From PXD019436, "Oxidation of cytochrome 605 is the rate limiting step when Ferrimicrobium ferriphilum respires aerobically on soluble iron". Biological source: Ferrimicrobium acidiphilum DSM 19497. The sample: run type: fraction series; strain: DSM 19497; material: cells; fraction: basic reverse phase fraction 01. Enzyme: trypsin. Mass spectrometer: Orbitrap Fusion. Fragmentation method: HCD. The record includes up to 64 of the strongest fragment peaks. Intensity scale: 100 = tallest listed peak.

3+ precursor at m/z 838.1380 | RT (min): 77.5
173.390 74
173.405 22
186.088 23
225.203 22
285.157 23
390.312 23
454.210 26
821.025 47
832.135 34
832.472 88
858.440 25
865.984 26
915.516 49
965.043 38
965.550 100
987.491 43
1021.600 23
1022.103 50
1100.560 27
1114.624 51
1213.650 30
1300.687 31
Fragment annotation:
* 858.440 = y7
* 987.491 = y8
* 1100.560 = y9
* 1213.650 = y10
* 1300.687 = y11
* 865.984 = y15++
* 915.516 = y16++
* 965.043 = y17++
* 1021.600 = y18++
* 1114.624 = y19++
* 186.088 = b2
* 285.157 = b3
* 454.210 = b4-NH3
* 832.135 = precursor-H2O+++
* 832.472 = precursor-NH3+++
* 1022.103 = y18++ isotope
Sequence: QGVWLVVFIAVSLLETYFGSKR (confident, 99%)
Modifications: none | Formula: C121H186N28O30 | Monoisotopic mass: 2511.3890 Da | Mass error: +1.3 ppm | Intensity explained: 67% | Bonds covered: 11 of 21 | Protein: Aspartate-proton symporter (yveA2, A0A0D8FWT5) | Position in protein: 468-489